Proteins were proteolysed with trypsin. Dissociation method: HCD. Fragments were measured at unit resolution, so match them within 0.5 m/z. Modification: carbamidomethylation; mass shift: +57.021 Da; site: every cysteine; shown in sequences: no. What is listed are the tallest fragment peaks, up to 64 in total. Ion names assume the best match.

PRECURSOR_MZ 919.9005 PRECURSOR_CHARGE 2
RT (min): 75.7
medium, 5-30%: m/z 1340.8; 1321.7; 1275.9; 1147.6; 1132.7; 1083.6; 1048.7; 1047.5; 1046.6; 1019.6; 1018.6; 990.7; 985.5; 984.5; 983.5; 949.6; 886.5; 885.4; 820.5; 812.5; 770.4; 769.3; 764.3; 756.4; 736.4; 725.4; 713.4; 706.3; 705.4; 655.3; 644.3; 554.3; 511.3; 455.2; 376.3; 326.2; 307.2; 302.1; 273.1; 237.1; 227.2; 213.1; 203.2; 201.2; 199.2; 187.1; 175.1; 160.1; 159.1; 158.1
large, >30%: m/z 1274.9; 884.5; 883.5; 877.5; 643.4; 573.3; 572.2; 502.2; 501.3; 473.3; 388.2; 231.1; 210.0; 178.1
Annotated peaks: 307.2 y2, 511.3 y4, 655.3 y6, 769.3 y7, 983.5 y9
Best match: (+43.01)-DDDIAALVVDNGSGM(+15.99)CK, 40%